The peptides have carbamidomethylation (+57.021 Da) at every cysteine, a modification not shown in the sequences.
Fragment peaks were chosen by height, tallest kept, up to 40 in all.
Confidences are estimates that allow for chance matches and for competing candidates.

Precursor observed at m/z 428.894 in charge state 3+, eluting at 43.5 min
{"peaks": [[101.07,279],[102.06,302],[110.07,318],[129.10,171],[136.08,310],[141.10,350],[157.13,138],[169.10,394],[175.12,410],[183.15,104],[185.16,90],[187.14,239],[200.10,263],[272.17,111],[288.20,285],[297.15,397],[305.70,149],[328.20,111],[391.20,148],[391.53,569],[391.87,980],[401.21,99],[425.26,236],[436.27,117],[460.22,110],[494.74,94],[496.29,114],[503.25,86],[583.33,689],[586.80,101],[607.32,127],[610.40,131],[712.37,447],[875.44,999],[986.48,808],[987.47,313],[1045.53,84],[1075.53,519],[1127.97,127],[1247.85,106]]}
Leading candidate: IPAQYESAHLR - 99%
Calculated mass: 1283.6622 Da | Matched intensity: 61% | Bonds covered: 8 of 10 | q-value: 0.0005
Assignments: {"101.07": "Imm-Q", "102.06": "Imm-E", "110.07": "Imm-H", "136.08": "Imm-Y", "141.10": "internal PA-CO", "169.10": "internal PA", "175.12": "y1", "183.15": "a2", "200.10": "internal AQ", "288.20": "y2", "297.15": "internal PAQ", "391.20": "y10+++", "425.26": "y3", "460.22": "internal PAQY", "496.29": "y4", "583.33": "y5", "712.37": "y6", "875.44": "y7", "986.48": "y8-NH3"}

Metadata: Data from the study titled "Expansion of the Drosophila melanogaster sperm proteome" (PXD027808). The analysed material came from Drosophila melanogaster. Experimental condition: strain: w1118; material: sperm from seminal vesicles; time: 7 days old; medium: cornmeal medium. Proteolysis was carried out with trypsin. The instrument in this experiment was Q Exactive.